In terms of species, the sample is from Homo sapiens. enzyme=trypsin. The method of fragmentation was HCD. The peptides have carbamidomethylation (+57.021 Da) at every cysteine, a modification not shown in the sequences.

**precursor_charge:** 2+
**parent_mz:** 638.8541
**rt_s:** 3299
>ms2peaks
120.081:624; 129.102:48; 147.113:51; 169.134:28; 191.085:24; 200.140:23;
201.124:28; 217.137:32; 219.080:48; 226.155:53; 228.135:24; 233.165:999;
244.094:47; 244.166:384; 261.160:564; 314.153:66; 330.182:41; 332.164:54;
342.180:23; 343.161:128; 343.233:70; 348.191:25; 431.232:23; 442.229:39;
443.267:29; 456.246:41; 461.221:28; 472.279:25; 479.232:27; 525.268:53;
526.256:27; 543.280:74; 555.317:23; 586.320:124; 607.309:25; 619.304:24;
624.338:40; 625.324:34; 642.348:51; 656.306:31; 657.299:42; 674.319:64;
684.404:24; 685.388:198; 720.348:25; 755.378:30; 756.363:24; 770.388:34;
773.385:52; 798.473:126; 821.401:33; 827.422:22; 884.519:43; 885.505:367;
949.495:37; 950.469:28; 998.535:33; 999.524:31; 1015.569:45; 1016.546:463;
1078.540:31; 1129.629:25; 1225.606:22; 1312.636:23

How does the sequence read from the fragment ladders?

With a charge of 2+, the precursor at m/z 638.8541 amounts to 1275.694 Da as a neutral molecule.

y ladder as read from the C-terminus, with water plus a proton (19.018) as the base:
y1 147.113: +128.095 = K
y2 244.166: +97.053 = P
y3 343.233: +99.067 = V
y4 472.279: +129.046 = a mass that would fit E
y5 586.320: +114.041 = N
y6 685.388: +99.068 = V
y7 798.473: +113.085 = L/I
y8 885.505: +87.032 = S
y9 1016.546: +131.041 = M
y10 1129.629: +113.083 = L/I
From the last y ion up to MH+: 147.07 = F

b-ion series, N-terminus onward, starting at 1.007 (a proton):
b2 261.160: +260.153 = a mass that would fit F + L/I
b4 479.232: +218.072 = a mass that would fit A + M(+15.99), or M + S

Reading, N- to C-terminus: FLMSLVN(129.046 Da)VPK (unresolved stretches are given as masses). I and L are not distinguished.

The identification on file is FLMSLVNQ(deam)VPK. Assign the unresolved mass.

The gap of 129.046 is Q(deam), calculated 129.043.
Its calculated mass is 1275.690 Da, and the precursor gives 1275.694.

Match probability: 0.90
Other possibilities: FLMSLVN(deam)QVPK | 0.10
Fragment assignments, taking the likeliest candidate:
m/z 147.11: y1 +K
m/z 244.17: y2 +P
m/z 343.23: y3 +V
m/z 472.28: y4 +Q(deam)
m/z 586.32: y5 +N
m/z 685.39: y6 +V
m/z 798.47: y7 +L
m/z 885.51: y8 +S
m/z 1016.55: y9 +M
m/z 1129.63: y10 +L
m/z 261.16: b2 +FL
m/z 479.23: b4 +MS
m/z 129.10: y1-H2O
m/z 226.16: y2-H2O
m/z 998.54: y9-H2O
m/z 999.52: y9-NH3
m/z 461.22: b4-H2O
m/z 233.17: a2
m/z 191.09: int. MS-CO
m/z 201.12: int. SL
m/z 219.08: int. MS
m/z 244.09: int. NQ(deam)
m/z 314.15: int. LMS-H2O
m/z 332.16: int. LMS
m/z 343.16: int. VNQ(deam)
m/z 431.23: int. MSLV
m/z 442.23: int. VNQ(deam)V
m/z 456.25: int. LVNQ(deam)
m/z 120.08: imm F